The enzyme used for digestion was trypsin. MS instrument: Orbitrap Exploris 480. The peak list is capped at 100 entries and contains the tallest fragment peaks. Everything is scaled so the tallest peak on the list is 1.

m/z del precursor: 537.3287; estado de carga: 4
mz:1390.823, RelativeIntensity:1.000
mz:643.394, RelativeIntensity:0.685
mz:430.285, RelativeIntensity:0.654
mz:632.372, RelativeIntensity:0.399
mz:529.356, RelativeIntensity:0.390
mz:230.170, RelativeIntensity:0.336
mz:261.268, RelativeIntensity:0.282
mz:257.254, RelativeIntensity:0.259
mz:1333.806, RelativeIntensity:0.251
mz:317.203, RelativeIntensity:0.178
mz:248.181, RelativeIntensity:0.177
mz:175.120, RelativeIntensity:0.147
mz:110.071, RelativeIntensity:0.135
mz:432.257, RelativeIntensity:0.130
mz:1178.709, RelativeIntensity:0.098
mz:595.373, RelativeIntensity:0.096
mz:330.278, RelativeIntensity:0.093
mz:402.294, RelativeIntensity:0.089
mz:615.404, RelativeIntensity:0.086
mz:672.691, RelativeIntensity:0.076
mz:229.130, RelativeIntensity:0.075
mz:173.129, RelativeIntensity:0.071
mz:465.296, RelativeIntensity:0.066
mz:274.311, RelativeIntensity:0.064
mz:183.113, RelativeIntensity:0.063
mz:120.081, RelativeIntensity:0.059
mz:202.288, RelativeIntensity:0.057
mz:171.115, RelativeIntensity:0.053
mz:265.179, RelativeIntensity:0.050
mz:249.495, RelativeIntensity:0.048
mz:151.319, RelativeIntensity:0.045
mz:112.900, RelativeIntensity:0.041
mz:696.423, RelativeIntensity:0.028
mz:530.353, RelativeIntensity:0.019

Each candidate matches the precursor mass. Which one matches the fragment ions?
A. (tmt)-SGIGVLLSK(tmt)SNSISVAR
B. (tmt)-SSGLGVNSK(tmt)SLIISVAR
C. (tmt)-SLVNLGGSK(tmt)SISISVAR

C, that is, (tmt)-SLVNLGGSK(tmt)SISISVAR.

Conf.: confident
Fragment annotation:
  175.120 y(1)
  229.130 y(2)-NH3
  230.170 whole tag
  317.203 b(1)
  402.294 a(2)
  430.285 b(2)
  432.257 y(4)
  529.356 b(3)
  595.373 y(9)++
  615.404 a(4)
  632.372 y(6)
  643.394 b(4)
  1333.806 y(11)
  1390.823 y(12)